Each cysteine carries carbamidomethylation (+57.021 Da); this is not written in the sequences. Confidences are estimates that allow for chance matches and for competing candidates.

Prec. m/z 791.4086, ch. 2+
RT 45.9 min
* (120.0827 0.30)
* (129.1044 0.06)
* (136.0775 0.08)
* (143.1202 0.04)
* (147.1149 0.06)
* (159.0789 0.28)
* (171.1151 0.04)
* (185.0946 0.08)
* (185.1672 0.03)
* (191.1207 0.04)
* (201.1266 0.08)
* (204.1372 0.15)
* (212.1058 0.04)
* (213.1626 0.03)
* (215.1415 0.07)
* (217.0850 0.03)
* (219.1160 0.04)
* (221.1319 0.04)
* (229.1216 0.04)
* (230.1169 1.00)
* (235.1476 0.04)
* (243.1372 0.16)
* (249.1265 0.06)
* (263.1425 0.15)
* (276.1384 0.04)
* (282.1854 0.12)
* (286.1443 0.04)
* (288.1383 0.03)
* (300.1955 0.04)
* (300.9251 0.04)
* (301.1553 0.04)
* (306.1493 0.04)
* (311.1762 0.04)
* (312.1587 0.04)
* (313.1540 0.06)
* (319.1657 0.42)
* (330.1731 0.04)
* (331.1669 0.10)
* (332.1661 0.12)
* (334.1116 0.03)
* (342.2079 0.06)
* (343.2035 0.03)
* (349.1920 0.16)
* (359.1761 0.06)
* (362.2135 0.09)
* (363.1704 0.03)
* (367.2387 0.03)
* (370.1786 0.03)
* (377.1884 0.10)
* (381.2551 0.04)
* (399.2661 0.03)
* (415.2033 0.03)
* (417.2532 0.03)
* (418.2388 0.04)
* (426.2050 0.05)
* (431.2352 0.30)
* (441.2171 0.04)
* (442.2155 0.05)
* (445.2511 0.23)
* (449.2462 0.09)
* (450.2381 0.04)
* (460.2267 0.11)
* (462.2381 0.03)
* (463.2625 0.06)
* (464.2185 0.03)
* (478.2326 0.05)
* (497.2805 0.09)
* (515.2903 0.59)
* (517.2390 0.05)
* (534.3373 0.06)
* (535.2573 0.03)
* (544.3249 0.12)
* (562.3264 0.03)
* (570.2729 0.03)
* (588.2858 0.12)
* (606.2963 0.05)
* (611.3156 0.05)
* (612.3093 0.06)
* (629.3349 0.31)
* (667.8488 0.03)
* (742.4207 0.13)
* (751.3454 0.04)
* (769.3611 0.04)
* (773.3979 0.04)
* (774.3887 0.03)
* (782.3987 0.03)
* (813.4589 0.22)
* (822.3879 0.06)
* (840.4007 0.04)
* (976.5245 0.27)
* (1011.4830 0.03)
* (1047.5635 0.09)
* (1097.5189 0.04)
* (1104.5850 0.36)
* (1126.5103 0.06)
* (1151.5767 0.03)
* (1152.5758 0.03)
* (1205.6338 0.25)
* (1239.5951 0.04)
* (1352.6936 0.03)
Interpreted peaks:
* 120.08 = F immonium
* 129.10 = y_1-H2O
* 136.08 = Y immonium
* 147.11 = y_1
* 159.08 = b_2
* 191.12 = int AF-CO
* 204.14 = y_2
* 212.11 = b_3-H2O
* 219.12 = int AF
* 221.13 = int FT-CO
* 230.12 = b_3
* 249.13 = int FT
* 276.14 = int GAF
* 288.14 = int FTG-H2O
* 301.16 = y_3-H2O
* 306.15 = int FTG
* 311.18 = int NPV
* 312.16 = int PVN(deam)
* 319.17 = y_3
* 349.19 = a_4
* 359.18 = b_4-H2O
* 363.17 = int GAYA
* 377.19 = b_4
* 418.24 = y_4
* 426.21 = int NPVN(deam)
* 450.24 = a_5
* 460.23 = b_5-H2O
* 462.24 = int YAIN
* 478.23 = b_5
* 515.29 = y_5
* 535.26 = b_6
* 588.29 = b_7-H2O
* 606.30 = b_7
* 612.31 = y_6-NH3
* 629.33 = y_6
* 667.85 = y_13-H2O^2
* 742.42 = y_7
* 751.35 = b_8-H2O
* 769.36 = b_8
* 782.40 = prec-H2O^2
* 813.46 = y_8
* 822.39 = b_9-H2O
* 840.40 = b_9
* 976.52 = y_9
* 1047.56 = y_10
* 1104.59 = y_11
* 1205.63 = y_12
* 1352.69 = y_13
Proposed peptides:
1. TGAFTGAYAINPVN(deam)GK	98%
Mods: deamidation on N14 | Elemental formula: C71H108N18O23 | Calculated mass: 1580.7835 Da | Intensity explained: 65% | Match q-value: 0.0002 | Protein match: Leucine--tRNA ligase (leuS, A0A2X0SDT2) | Protein positions: 301-316 | Taxon: Brochothrix thermosphacta | Neutral mass: 1580.803 Da

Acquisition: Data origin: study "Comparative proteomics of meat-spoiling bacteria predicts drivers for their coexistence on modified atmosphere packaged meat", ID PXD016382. Conditions of this sample: material: bacterial cells; medium: meat simulation medium; time: exponential growth phase. Proteins were proteolysed with trypsin. The instrument was Q Exactive HF-X, and the fragmentation method was HCD.